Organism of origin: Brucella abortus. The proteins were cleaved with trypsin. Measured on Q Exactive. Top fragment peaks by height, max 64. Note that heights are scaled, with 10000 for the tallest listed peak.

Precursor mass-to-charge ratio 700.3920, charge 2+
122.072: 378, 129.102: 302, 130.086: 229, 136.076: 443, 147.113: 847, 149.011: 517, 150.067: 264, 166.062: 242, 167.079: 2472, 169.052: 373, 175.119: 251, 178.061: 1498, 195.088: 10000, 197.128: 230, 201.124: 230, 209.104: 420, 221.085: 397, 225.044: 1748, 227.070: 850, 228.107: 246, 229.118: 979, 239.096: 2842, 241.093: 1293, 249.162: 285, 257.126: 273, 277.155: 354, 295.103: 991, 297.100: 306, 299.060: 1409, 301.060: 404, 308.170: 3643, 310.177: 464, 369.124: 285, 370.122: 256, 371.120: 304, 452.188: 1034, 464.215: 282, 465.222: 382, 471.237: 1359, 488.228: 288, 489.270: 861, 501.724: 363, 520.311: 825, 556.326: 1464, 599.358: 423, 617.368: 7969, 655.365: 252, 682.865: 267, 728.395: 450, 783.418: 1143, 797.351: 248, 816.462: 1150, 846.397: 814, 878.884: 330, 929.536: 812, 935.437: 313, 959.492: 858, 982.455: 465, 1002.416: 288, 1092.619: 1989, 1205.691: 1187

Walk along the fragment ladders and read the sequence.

The precursor at m/z 700.3920, charge 2+, has a neutral mass of 1398.769 Da.

Here is the y series, read from the C-terminus and starting from water plus a proton (19.018):
y1 147.113: +128.095 = K
y2 310.177: +163.064 = Y
y4 520.311: +210.134 = possibly L/I + P
y5 617.368: +97.057 = P
y7 816.462: +199.094 = possibly A + Q
y8 929.536: +113.074 = L/I
y9 1092.619: +163.083 = Y
y10 1205.691: +113.072 = L/I
From: last y ion; to: whole peptide (MH+); difference: 194.09 = possibly G + H, or P + P

From the N-terminus, the b series, with one proton (1.007) as its origin:
b2 195.088: +194.081 = possibly G + H
b3 308.170: +113.082 = L/I
b4 471.237: +163.067 = Y
b6 655.365: +184.128 = possibly A + L/I
b7 783.418: +128.053 = Q

b 655.365 plus y 816.462 differs from the neutral mass plus two protons by 71.04 = A

Result: {194.081}LYLAQP{210.134}YK, incomplete where a mass is shown. L = Leu or Ile.

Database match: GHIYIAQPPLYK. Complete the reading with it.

194.081 = GH (calculated 194.080)
210.134 = PL (calculated 210.137)
Calculated mass 1398.766 Da; observed 1398.769 Da.

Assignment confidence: 99%
Annotation:
129.102	y1-H2O
130.086	y1-NH3
136.076	Imm-Y
147.113	y1
195.088	b2
249.162	internal IY-CO
277.155	internal IY
308.170	b3
310.177	y2
471.237	b4
489.270	b9++
520.311	y4
617.368	y5
655.365	b6
728.395	y6-NH3
783.418	b7
816.462	y7
929.536	y8
959.492	b9-H2O
1092.619	y9
1205.691	y10